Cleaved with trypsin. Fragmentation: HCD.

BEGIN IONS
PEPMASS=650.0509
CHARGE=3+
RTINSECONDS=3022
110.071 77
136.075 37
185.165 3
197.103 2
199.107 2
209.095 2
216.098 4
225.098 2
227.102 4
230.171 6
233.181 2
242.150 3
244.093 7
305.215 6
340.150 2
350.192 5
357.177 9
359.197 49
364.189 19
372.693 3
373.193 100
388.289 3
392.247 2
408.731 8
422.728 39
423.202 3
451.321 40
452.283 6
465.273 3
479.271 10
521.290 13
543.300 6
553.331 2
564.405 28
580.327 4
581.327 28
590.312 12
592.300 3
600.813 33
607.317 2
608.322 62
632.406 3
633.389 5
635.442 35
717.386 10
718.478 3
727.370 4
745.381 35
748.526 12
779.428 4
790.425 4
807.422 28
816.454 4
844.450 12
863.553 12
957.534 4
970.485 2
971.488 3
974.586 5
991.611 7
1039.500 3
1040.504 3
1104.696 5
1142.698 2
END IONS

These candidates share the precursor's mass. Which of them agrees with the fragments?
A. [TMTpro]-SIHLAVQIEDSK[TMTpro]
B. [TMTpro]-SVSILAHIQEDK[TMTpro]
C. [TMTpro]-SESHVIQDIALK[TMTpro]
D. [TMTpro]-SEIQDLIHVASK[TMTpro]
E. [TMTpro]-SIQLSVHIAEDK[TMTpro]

C ([TMTpro]-SESHVIQDIALK[TMTpro]). b and y ions with a match: 2 for A, 2 for B, 18 for C, 3 for D and 3 for E.

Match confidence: confident
Annotated peaks: 373.19 is b4^2; 110.07 is Imm-H; 608.32 is b3; 451.32 is y1; 422.73 is b5^2; 635.44 is y3; 745.38 is b4; 600.81 is b8^2; 564.41 is y2; 364.19 is b4-18^2; 521.29 is b2; 863.55 is y5; 748.53 is y4; 844.45 is b5; 590.31 is b3-18; 479.27 is b6^2; 717.39 is a4; 357.18 is internal-IQD; 991.61 is y6; 244.09 is internal-QD; 543.30 is b7^2; 305.22 is tag ion; 974.59 is y6-17; 1104.70 is y7; 580.33 is a3; 727.37 is b4-18; 816.45 is a5; 957.53 is b6; 216.10 is internal-QD-28; 242.15 is internal-IQ; 592.30 is b8-17^2; 197.10 is internal-SH-28; 225.10 is internal-SH; 392.25 is b1